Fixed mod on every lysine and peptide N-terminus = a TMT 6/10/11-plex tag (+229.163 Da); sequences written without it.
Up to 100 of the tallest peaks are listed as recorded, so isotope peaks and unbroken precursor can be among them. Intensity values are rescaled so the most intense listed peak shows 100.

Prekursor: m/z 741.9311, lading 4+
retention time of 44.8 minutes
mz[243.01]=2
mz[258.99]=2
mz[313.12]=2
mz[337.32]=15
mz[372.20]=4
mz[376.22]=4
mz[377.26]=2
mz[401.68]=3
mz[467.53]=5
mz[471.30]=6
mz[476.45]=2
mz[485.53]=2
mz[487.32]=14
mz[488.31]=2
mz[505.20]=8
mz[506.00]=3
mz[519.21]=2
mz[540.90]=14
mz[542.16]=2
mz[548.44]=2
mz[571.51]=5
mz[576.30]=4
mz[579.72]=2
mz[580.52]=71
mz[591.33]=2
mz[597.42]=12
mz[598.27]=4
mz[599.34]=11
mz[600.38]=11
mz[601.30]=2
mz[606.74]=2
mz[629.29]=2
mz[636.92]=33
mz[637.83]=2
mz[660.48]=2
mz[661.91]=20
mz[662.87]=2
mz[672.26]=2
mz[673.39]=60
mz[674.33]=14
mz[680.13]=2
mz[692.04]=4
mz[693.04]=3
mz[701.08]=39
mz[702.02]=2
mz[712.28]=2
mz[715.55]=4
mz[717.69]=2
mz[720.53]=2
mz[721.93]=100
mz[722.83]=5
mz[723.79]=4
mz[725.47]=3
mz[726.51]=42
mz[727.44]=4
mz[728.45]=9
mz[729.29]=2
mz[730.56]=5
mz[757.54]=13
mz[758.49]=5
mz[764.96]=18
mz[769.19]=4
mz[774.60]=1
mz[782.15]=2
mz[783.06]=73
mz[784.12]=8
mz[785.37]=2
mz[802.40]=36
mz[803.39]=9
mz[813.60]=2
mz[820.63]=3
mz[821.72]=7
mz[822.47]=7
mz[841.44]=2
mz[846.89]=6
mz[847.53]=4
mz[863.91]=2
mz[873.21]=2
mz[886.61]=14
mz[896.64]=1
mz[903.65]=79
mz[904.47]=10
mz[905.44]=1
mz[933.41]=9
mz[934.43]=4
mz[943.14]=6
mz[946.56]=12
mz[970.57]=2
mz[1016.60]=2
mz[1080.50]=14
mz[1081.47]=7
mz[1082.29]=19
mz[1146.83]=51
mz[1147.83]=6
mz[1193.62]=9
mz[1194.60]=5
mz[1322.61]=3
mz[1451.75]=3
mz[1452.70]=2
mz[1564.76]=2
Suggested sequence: FVETNLFLEEIQIKEPAEK
Probability correct: 99%
Modifications: only the fixed ones
Precursor error: +4.2 ppm
Bonds covered: 13 of 18
Protein: N-terminal kinase-like protein (SCYL1, Q96KG9)
Fragment assignments: 376.22 y(1), 505.20 y(2), 576.30 y(3), 673.39 y(4), 337.32 y(4)²⁺, 802.40 y(5), 580.52 y(6)²⁺, 636.92 y(7)²⁺, 701.08 y(8)²⁺, 757.54 y(9)²⁺, 886.61 y(11)²⁺, 943.14 y(12)²⁺, 1016.60 y(13)²⁺, 933.41 b(6), 1080.50 b(7), 540.90 b(7)²⁺, 1193.62 b(8), 597.42 b(8)²⁺, 1322.61 b(9), 661.91 b(9)²⁺, 1451.75 b(10), 726.51 b(10)²⁺, 1564.76 b(11), 783.06 b(11)²⁺, 846.89 b(12)²⁺, 903.65 b(13)²⁺, 1082.29 b(14)²⁺, 1146.83 b(15)²⁺, 487.32 y(2)-H2O, 488.31 y(2)-H2O 13C, 674.33 y(4) 13C, 934.43 b(6) 13C, 1081.47 b(7) 13C, 1194.60 b(8) 13C, 1452.70 b(10) 13C

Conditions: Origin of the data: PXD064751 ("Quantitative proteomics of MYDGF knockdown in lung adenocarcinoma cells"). Origin (species): Homo sapiens. The protease used was trypsin. Acquisition details: instrument Orbitrap Fusion Lumos, fragmentation CID. Fragment masses are of low resolution, good to about 0.5 m/z.